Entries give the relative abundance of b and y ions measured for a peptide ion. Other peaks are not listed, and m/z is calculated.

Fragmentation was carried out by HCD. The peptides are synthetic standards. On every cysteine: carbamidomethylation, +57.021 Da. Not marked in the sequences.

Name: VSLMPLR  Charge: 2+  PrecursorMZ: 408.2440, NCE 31
175.119 44 y1
187.108 42 b2
258.652 3 y4++
288.203 3 y2
300.192 11 b3
315.194 1 y5++
385.256 97 y3
431.232 1 b4
516.296 74 y4
528.285 1 b5
629.380 100 y5
716.412 99 y6

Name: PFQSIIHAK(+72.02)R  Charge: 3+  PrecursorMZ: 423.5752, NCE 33
175.119 39 y1
245.128 13 b2
292.169 38 y4++
348.711 15 y5++
373.187 13 b3
375.235 14 y2
405.253 3 y6++
446.272 61 y3
448.769 8 y7++
460.219 10 b4
583.331 100 y4
696.415 57 y5
809.499 21 y6
896.531 62 y7

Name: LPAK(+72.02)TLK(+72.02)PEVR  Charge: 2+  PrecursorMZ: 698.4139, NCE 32
175.119 100 y1
211.144 59 b2
274.187 44 y2
282.181 18 b3
403.230 1 y3
500.283 57 y4
557.827 12 y8++
583.345 10 b5
593.346 1 y9++
641.872 69 y10++
700.399 21 y5
813.483 19 y6
896.545 14 b7
914.531 59 y7
1114.647 15 y8
1122.641 2 b9
1185.684 20 y9

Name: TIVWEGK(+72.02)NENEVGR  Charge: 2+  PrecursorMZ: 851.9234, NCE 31
175.119 26 y1
215.139 100 b2
232.140 27 y2
314.207 36 b3
331.209 14 y3
460.251 4 y4
500.287 13 b4
509.252 3 y8++
537.762 3 y9++
565.280 1 b9++
574.294 15 y5
622.301 1 b10++
629.329 2 b5
686.823 9 b11++
695.323 10 y11++
703.337 8 y6
764.868 2 b13++
817.380 36 y7
886.467 1 b7
1017.496 20 y8
1074.517 86 y9
1203.560 54 y10
1389.639 42 y11
1488.708 16 y12

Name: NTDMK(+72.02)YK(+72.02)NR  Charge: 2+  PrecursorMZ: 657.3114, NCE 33
175.119 16 y1
216.098 44 b2
289.162 17 y2
331.125 18 b3
426.732 4 y5++
462.165 4 b4
489.278 35 y3
492.253 5 y6++
652.341 100 y4
662.281 2 b5
852.457 62 y5
983.498 48 y6
1098.525 81 y7
1199.573 4 y8

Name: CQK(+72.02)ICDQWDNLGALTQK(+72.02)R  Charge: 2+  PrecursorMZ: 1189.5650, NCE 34
175.119 40 y1
375.235 29 y2
503.294 27 y3
604.341 59 y4
717.425 37 y5
788.462 26 y6
845.484 100 y7
958.568 32 y8
1072.611 81 y9
1187.638 62 y10
1373.717 54 y11
1501.776 32 y12
1616.803 25 y13

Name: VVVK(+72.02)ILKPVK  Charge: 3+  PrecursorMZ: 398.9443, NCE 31
147.113 36 y1
172.121 1 y3++
199.144 34 b2
236.168 1 y4++
246.181 5 y2
292.710 1 y5++
298.213 1 b3
343.234 39 y3
349.252 1 y6++
449.310 49 y7++
471.329 11 y4
475.326 1 b8++
498.329 4 b4
498.844 100 y8++
548.379 36 y9++
584.413 18 y5
611.413 2 b5
697.497 52 y6
852.592 1 b7
897.613 21 y7
949.644 2 b8
996.682 2 y8

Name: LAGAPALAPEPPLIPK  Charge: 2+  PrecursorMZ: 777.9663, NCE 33
147.113 23 y1
185.128 25 b2
242.150 100 b3
244.166 54 y2
313.187 23 b4
357.250 6 y3
410.240 12 b5
445.771 7 y8++
481.277 20 b6
567.386 4 y5
594.361 10 b7
621.876 4 y12++
664.439 96 y6
793.482 2 y7
890.535 100 y8
961.572 42 y9
1074.656 16 y10
1145.693 12 y11
1198.683 2 b13
1242.746 49 y12
1370.804 2 y14

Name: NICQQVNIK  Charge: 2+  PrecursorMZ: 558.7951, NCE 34
147.113 38 y1
228.134 40 b2
260.197 17 y2
374.240 54 y3
388.165 14 b3
445.232 18 y7++
473.308 40 y4
501.774 4 y8++
516.224 26 b4
601.367 33 y5
644.282 4 b5
729.425 39 y6
743.350 16 b6
889.456 100 y7
1002.540 3 y8

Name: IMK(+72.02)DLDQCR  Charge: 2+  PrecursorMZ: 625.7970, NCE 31
175.119 100 y1
245.132 56 b2
337.183 2 b5++
445.248 34 b3
458.726 5 b7++
538.741 6 b8++
560.275 7 b4
578.235 6 y4
673.359 43 b5
788.386 28 b6
916.444 30 b7